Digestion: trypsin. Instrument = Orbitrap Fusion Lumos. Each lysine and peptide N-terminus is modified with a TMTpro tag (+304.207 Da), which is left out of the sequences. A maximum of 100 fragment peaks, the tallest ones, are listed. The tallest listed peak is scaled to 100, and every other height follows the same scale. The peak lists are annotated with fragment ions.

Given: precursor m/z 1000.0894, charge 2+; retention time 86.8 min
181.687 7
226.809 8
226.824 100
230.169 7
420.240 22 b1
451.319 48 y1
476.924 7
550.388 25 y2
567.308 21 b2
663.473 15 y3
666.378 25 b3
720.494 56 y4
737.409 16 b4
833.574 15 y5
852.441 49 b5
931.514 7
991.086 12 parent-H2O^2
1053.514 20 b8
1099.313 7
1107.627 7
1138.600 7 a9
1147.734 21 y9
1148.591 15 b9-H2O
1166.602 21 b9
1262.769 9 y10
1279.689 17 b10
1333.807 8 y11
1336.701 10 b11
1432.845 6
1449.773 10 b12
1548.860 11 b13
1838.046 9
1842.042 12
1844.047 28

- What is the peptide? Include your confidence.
  DFVADGGSLIGLVK (high, 99%)

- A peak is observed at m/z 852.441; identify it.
  m/z 852.441 is labelled b5, which refers to the first 5 residues (DFVAD), charge 1+.

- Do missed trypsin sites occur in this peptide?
  Count: 0.

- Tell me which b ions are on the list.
  b1, b2, b3, b4, b5, b8, b9, b10, b11, b12 and b13.